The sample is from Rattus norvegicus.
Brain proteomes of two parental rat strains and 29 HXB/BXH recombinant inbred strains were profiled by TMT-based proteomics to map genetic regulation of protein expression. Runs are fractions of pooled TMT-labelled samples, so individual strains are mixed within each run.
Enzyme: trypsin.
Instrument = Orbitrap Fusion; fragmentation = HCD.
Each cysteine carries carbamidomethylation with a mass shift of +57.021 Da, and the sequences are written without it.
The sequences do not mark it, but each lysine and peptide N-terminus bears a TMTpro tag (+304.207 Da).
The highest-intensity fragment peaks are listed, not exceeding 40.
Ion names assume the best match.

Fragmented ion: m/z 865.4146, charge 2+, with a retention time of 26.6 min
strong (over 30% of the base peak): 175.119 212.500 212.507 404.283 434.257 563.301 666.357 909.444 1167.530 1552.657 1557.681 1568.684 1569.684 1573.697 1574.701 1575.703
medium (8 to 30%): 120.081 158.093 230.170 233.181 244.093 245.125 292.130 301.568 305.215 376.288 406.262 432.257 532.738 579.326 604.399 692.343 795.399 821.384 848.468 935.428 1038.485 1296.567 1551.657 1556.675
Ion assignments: 175.119 (y1 +R), 432.257 (y4 +GLS), 579.326 (y5 +F), 666.357 (y6 +S), 795.399 (y7 +E), 909.444 (y8 +N), 1038.485 (y9 +E), 1167.530 (y10 +E), 1296.567 (y11 +E), 434.257 (b1 +E), 563.301 (b2 +E), 692.343 (b3 +E), 821.384 (b4 +E), 935.428 (b5 +N), 158.093 (y1-NH3), 245.125 (y2-NH3), 406.262 (a1), 244.093 (internal EN), 292.130 (internal SFG), 120.081 (immonium F), 305.215 (whole tag)
Putative peptide: EEEENESFGLSR
Probability: 99%
Runners-up: nothing close
Mods: only the fixed ones
Formula: C66[13C]7H113N17[15N]2O29
Error: +1.1 ppm
Matched intensity: 45%
Bond coverage: 9 of 11
Observed mass: 1728.815 Da
Stretches of unproven order: G9-S11